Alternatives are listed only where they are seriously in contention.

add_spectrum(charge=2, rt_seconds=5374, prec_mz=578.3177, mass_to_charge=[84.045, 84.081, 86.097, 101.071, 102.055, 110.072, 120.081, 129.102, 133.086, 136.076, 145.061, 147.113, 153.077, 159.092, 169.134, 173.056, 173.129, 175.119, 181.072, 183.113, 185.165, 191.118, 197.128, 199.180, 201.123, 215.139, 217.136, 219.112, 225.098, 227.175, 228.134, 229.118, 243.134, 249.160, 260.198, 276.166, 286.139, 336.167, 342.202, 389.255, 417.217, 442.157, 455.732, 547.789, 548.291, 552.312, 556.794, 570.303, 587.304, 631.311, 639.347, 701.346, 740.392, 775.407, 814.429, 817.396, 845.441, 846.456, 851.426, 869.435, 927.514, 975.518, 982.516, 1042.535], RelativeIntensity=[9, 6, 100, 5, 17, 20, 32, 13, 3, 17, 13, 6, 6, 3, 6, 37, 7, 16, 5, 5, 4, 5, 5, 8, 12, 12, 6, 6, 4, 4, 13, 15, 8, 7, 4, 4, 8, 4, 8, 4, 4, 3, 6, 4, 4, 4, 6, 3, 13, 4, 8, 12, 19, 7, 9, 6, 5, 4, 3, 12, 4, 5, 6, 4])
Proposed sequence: IDIINPDDLK (0.99)
Modifications: none
Chemical formula: C51H86N12O18
Theoretical neutral mass: 1154.6183 Da
Species: Nematostella vectensis
Neutral mass: 1154.621 Da
Order not shown by the fragments: P6-D8
Peak labels:
mz,ion
84.081,immonium K-17
86.097,immonium L/I
129.102,y1-18
147.113,y1
201.123,a2
229.118,b2
260.198,y2
342.202,b3
442.157,NPDD internal
587.304,y5
701.346,y6
814.429,y7
927.514,y8
1042.535,y9

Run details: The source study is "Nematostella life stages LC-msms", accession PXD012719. Origin (species): Nematostella vectensis. Digestion was done with trypsin. Spectra were acquired by HCD fragmentation; the instrument was Q Exactive.